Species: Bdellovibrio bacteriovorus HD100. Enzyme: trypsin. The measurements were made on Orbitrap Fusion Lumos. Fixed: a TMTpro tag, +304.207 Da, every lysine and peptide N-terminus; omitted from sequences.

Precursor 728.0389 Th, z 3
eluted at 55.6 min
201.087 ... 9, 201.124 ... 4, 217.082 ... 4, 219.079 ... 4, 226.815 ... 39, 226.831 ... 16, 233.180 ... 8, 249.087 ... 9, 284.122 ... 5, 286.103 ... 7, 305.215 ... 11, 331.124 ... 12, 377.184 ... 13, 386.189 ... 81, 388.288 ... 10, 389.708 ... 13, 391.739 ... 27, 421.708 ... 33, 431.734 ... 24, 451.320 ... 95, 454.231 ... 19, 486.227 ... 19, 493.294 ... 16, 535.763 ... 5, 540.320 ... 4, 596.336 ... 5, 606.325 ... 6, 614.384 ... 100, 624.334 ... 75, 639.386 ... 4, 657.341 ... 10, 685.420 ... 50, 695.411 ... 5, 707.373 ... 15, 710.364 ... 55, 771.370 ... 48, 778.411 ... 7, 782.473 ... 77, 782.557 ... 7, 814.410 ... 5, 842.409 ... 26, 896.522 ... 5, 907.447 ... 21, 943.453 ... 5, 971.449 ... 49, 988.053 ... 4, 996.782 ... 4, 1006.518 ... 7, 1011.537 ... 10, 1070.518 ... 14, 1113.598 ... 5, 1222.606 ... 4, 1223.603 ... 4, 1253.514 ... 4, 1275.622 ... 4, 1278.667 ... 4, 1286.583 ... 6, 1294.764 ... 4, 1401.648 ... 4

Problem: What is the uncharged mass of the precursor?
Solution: It is 2181.095 Da, since (m/z − 1.00728) × 3 gives that value.

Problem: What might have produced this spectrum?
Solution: STMM(+15.99)AEVTDNPAYK (0.98)

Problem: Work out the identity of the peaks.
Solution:
y1: 451.32
y2: 614.38
y3: 685.42
y4: 782.47
y4++: 391.74
y5: 896.52
y6: 1011.54
b2: 493.29
b3: 624.33
b4: 771.37
b5: 842.41
b6: 971.45
b7: 1070.52
b9: 1286.58
b4-CH4SO: 707.37
b5-CH4SO: 778.41
b6-CH4SO: 907.45
b7-CH4SO: 1006.52
a3: 596.34
a5: 814.41
a6: 943.45
internal AE: 201.09
internal VT: 201.12
internal TD: 217.08
internal M(+15.99)A: 219.08
internal TDN: 331.12
whole tag: 305.22